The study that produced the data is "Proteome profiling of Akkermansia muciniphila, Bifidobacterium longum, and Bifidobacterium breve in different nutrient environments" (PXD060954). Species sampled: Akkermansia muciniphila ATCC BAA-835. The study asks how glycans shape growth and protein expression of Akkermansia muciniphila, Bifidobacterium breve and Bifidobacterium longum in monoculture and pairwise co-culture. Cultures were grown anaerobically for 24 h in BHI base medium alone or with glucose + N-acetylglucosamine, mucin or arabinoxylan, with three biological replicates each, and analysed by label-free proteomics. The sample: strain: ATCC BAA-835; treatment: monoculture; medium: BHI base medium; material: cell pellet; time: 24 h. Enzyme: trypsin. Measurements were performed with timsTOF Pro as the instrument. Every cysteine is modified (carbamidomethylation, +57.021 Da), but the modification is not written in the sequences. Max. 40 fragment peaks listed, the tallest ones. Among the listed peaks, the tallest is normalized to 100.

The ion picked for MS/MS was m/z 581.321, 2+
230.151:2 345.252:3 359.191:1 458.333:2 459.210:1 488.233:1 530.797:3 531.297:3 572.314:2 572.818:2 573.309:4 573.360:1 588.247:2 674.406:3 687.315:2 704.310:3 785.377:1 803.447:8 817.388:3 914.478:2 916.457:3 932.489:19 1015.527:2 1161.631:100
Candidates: {"TKEETDLVVK": "confident"}
Modified residues: none
Chemical formula: C50H88N12O19
Calculated mass: 1160.6289 Da
Bonds covered: 9 of 9
Protein match: DUF4381 domain-containing protein (Amuc_1779, B2UMP1)
Location: 186-195
Taxon: Akkermansia muciniphila
Neutral mass: 1160.627 Da
Marked peaks: 230.15: b2, 345.25: y3, 359.19: b3, 458.33: y4, 459.21: int(ETDL), 488.23: b4, 530.80: y9 2+, 531.30: y9 2+ isotope, 572.31: p-H2O 2+, 572.82: p-H2O 2+ isotope, 573.36: y5, 674.41: y6, 704.31: b6, 803.45: y7, 817.39: b7, 914.48: y8-H2O, 916.46: b8, 932.49: y8, 1015.53: b9, 1161.63: p